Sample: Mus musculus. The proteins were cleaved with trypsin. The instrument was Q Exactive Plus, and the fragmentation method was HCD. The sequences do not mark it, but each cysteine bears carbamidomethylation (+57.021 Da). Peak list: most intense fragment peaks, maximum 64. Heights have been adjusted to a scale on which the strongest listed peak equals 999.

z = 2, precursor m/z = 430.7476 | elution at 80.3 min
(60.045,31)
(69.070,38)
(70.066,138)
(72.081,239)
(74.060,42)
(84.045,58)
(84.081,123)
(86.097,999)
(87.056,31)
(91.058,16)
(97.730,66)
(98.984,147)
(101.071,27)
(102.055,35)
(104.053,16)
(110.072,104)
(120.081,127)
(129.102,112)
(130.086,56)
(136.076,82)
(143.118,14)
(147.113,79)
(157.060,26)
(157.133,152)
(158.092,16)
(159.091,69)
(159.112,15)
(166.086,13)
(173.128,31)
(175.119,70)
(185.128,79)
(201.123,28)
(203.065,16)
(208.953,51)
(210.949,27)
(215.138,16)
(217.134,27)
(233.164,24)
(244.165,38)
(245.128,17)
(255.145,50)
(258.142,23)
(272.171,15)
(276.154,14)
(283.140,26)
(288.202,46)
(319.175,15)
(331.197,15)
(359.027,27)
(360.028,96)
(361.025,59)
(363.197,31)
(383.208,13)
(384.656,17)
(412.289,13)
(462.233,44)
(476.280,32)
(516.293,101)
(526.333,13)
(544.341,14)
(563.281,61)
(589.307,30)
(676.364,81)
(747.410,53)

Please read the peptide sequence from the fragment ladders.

Precursor record: m/z 430.7476 | charge 2+ | neutral mass 859.481 Da.

The y series is read from the C-terminus and starts from water plus a proton (19.018):
y1 147.113: +128.095 = K
y2 276.154: +129.041 = E
y3 462.233: +186.079 = W
y4 563.281: +101.048 = T
y5 676.364: +113.083 = L/I
Last y -> MH+ (whole peptide): 184.12 = a gap that may be A + L/I (this step gives no order)

From these steps alone: [184.12 Da]LTWEK. L stands for leucine or isoleucine, which have the same mass.

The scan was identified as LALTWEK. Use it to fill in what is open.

LA weighs 184.121, for the gap of 184.12.
Total: 859.480 Da calculated, 859.481 Da from the precursor.

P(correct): 99%
Assignments: 74.06 -> immonium T; 84.05 -> immonium E-H2O; 84.08 -> immonium K-NH3; 86.10 -> immonium L/I; 102.06 -> immonium E; 129.10 -> y1-H2O; 130.09 -> y1-NH3; 147.11 -> y1; 157.13 -> a2; 159.09 -> immonium W; 185.13 -> b2; 215.14 -> internal-LT; 258.14 -> y2-H2O; 276.15 -> y2; 462.23 -> y3; 563.28 -> y4; 676.36 -> y5